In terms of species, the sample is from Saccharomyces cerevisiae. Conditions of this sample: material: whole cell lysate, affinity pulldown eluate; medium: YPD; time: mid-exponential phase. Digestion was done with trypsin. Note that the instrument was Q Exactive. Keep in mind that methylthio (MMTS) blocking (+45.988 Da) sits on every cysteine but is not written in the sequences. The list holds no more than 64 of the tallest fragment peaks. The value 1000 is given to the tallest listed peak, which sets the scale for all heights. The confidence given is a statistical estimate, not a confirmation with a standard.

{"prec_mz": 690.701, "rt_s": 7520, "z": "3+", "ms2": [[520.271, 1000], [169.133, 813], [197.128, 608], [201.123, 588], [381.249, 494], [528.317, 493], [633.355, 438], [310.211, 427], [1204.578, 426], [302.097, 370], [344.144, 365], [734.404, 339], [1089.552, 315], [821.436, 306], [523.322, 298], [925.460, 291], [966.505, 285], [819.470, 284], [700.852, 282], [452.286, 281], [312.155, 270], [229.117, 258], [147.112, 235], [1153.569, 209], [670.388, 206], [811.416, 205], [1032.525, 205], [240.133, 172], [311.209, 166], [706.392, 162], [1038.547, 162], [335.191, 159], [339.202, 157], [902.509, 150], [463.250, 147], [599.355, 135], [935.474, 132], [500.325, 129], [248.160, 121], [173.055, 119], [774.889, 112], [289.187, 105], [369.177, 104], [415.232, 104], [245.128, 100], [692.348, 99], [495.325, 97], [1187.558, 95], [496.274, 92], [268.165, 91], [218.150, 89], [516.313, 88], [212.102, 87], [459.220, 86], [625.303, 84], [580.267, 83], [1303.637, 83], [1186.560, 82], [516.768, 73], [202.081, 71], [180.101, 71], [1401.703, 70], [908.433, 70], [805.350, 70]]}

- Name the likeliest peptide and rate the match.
  AAPVLAFPVDGPNSTIGGASTK
Probability correct: 0.99

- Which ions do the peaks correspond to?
  y1 147.112
y2 248.160
y3 335.191
y5 463.250
y6 520.271
y7 633.355
y8 734.404
y9 821.436
y10 935.474
y11 1032.525
y11^2+ 516.768
y12 1089.552
y13 1204.578
y14 1303.637
y15^2+ 700.852
b3 240.133
b4 339.202
b5 452.286
b6 523.322
b7 670.388
y13-H2O 1186.560
y13-NH3 1187.558
a4 311.209
a6 495.325
internal-PV-CO 169.133
internal-DG 173.055
internal-PV 197.128
internal-NS 202.081
internal-PN 212.102
internal-FP 245.128
internal-APV 268.165
internal-PVL 310.211
internal-PVD 312.155
internal-PVDG 369.177
internal-APVL 381.249
internal-AFPV 415.232
internal-FPVD 459.220
internal-PVLAF 528.317
internal-PVDGPN 580.267